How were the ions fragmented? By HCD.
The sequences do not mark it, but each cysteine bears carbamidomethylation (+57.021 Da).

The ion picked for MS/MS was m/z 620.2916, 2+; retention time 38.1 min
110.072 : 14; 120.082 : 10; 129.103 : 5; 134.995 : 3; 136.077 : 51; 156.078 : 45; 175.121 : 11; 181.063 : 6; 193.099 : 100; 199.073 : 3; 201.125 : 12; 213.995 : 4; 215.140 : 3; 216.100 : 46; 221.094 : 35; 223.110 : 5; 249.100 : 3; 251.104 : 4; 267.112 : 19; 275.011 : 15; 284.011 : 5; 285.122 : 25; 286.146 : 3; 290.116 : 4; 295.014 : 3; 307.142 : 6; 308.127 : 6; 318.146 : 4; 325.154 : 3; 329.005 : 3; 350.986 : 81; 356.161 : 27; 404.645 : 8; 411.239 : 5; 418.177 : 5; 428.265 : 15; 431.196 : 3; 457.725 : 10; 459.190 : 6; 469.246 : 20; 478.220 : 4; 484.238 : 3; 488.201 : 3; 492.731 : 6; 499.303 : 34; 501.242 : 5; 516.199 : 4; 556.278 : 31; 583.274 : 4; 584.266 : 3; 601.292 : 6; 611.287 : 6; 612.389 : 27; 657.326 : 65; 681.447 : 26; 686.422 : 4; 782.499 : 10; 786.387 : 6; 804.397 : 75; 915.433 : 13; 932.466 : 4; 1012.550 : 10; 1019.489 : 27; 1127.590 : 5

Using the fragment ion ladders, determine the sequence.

The precursor ion at m/z 620.2916 carries charge 2+, so its neutral mass is 1238.569 Da.

y ions, from the C-terminus, starting at water plus a proton (19.018):
y1 156.078: +137.060 = H
y2 285.122: +129.044 = E
y3 356.161: +71.039 = A
y4 469.246: +113.085 = L/I
y5 556.278: +87.032 = S
y6 657.326: +101.048 = T
y7 804.397: +147.071 = F
y9 1019.489: +215.092 = a gap that fits N + T, or Q + S (order open)
What is left from the last y ion to MH+: 220.09 = a gap that fits G + Y (order open)

With a proton (1.007) as the starting point, the b ladder from the N-terminus reads:
b2 221.094: +220.087 = a gap that fits G + Y (order open)
b3 308.127: +87.033 = S

b 308.127 plus y 804.397 differs from the neutral mass plus two protons by 128.06 = Q

Putting the steps together: (220.087 Da)SQFTSLAEH. This is not a full sequence. Leu and Ile weigh the same, so both are written L.

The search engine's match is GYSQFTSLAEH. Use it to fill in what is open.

220.087 = GY (calculated 220.085)
Total: 1238.557 Da calculated, 1238.569 Da from the precursor.

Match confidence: 99%
Peak labels: 193.099 -> a2 | 804.397 -> y7 | 657.326 -> y6 | 136.077 -> Imm-Y | 216.100 -> int SQ | 156.078 -> y1 | 221.094 -> b2 | 556.278 -> y5 | 356.161 -> y3 | 1019.489 -> y9 | 285.122 -> y2 | 469.246 -> y4 | 267.112 -> y2-H2O | 110.072 -> Imm-H | 915.433 -> y8-NH3 | 201.125 -> int SL | 120.082 -> Imm-F | 457.725 -> y8-H2O^2+ | 308.127 -> b3 | 786.387 -> y7-H2O | 611.287 -> prec-H2O^2+ | 418.177 -> b4-H2O | 501.242 -> y9-H2O^2+ | 223.110 -> int YS-CO | 251.104 -> int YS | 290.116 -> b3-H2O